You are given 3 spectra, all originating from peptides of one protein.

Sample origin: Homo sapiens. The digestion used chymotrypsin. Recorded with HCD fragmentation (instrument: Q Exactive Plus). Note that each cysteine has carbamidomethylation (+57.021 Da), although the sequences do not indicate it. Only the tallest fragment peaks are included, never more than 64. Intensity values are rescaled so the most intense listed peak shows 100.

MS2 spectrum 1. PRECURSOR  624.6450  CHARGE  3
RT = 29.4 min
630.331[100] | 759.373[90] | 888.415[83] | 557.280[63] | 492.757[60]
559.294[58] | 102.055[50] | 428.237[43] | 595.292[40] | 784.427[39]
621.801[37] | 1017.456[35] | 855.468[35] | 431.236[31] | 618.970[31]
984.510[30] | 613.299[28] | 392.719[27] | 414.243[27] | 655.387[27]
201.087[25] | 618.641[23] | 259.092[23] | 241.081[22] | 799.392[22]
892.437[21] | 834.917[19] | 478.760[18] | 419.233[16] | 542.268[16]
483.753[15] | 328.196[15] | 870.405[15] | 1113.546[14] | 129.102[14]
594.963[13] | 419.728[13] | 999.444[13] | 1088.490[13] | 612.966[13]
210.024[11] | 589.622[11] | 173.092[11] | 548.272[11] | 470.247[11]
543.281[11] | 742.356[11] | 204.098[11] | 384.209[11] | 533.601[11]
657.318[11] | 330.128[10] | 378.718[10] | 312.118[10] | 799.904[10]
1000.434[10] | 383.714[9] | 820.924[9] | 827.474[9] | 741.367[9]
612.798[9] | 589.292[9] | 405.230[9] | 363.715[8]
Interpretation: KRQLEEAEEEAQRANA - confident, 99%
Peak assignments: 102.055: imm E; 173.092: internal EA-CO; 201.087: internal EA; 204.098: y2; 241.081: internal EE-H2O; 259.092: internal EE; 312.118: internal EEA-H2O; 328.196: b5²⁺; 330.128: internal EEA; 383.714: b6-H2O²⁺; 384.209: b6-NH3²⁺; 392.719: b6²⁺; 419.233: b7-H2O²⁺; 419.728: b7-NH3²⁺; 428.237: b7²⁺; 431.236: y4; 470.247: internal QRAN; 483.753: b8-H2O²⁺; 492.757: b8²⁺; 542.268: y5-NH3; 548.272: b9-H2O²⁺; 557.280: b9²⁺; 559.294: y5; 612.798: b10-H2O²⁺; 613.299: y6-NH3; 618.641: p-H2O³⁺; 618.970: p-NH3³⁺; 621.801: b10²⁺; 630.331: y6; 655.387: b5; 657.318: b11²⁺; 741.367: y7-H2O; 759.373: y7; 784.427: b6; 799.392: b13²⁺; 827.474: a7; 834.917: b14²⁺; 855.468: b7; 870.405: y8-H2O; 888.415: y8; 984.510: b8; 999.444: y9-H2O; 1000.434: y9-NH3; 1017.456: y9; 1088.490: y10; 1113.546: b9

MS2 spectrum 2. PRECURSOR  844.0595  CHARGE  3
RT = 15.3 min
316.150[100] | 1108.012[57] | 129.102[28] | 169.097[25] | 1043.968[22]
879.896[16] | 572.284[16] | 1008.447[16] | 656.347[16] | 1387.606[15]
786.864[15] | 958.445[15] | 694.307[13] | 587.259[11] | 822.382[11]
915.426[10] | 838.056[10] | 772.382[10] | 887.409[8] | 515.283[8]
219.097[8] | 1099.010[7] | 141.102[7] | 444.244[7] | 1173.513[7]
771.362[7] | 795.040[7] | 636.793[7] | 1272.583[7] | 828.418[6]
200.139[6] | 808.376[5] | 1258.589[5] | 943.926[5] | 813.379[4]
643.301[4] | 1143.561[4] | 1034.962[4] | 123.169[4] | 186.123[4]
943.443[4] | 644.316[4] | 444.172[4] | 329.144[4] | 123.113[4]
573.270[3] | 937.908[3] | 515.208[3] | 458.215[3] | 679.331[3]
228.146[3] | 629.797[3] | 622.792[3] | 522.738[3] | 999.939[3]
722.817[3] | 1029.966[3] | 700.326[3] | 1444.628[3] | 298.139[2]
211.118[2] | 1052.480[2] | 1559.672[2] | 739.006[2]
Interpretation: ARKGAGDGSDEEVDGKADGAEAKPAE - confident, 99%
Peak assignments: 141.102: internal PA-CO; 169.097: internal PA; 186.123: internal KG; 200.139: internal KA; 211.118: b2-NH3; 219.097: y2; 228.146: b2; 298.139: y3-H2O; 316.150: y3; 329.144: internal GAEA; 444.244: y4; 458.215: b10²⁺; 515.283: y5; 522.738: b11²⁺; 572.284: y12²⁺; 587.259: b12²⁺; 629.797: y13²⁺; 636.793: b13²⁺; 656.347: b7; 679.331: y14²⁺; 694.307: b14²⁺; 722.817: b15²⁺; 772.382: y8; 786.864: b16²⁺; 808.376: y16²⁺; 813.379: b17-H2O²⁺; 822.382: b17²⁺; 838.056: p-H2O³⁺; 879.896: b18²⁺; 887.409: y9; 915.426: b10; 937.908: y19²⁺; 943.926: b20²⁺; 958.445: y10; 999.939: b21-NH3²⁺; 1008.447: b21²⁺; 1034.962: b22-H2O²⁺; 1043.968: b22²⁺; 1099.010: b23-H2O²⁺; 1108.012: b23²⁺; 1143.561: y12; 1173.513: b12; 1258.589: y13; 1272.583: b13; 1387.606: b14; 1444.628: b15

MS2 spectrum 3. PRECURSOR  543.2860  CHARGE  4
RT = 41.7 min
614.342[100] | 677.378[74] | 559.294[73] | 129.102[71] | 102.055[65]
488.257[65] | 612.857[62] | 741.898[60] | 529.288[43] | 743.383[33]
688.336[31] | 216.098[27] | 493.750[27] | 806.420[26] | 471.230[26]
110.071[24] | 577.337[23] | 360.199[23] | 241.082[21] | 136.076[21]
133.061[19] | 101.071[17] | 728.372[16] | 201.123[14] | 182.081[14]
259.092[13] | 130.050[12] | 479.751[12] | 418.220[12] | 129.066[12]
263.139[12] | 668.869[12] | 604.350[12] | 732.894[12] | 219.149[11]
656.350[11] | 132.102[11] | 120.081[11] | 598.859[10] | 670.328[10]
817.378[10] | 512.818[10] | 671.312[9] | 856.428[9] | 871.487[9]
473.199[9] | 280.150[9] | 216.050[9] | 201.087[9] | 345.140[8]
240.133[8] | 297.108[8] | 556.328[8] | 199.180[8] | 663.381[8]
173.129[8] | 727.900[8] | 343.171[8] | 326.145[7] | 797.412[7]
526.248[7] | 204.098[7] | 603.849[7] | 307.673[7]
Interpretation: KQLKRQLEEAEEEAQRAN - confident, 99%
Peak assignments: 101.071: imm Q; 102.055: imm E; 120.081: b2-H2O²⁺; 133.061: y1; 201.087: internal EA; 204.098: y2; 240.133: b2-NH3; 241.082: internal EE-H2O; 259.092: internal EE; 280.150: y5²⁺; 343.171: y3-NH3; 360.199: y3; 471.230: y4-NH3; 488.257: y4; 512.818: b8²⁺; 559.294: y5; 577.337: b9²⁺; 603.849: b10-H2O²⁺; 612.857: b10²⁺; 656.350: b16³⁺; 668.869: b11-NH3²⁺; 670.328: y6-H2O; 671.312: y6-NH3; 677.378: b11²⁺; 688.336: y6; 732.894: b12-H2O²⁺; 741.898: b12²⁺; 797.412: b13-H2O²⁺; 806.420: b13²⁺; 817.378: y7

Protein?
Myosin-9 (MYH9, P35579).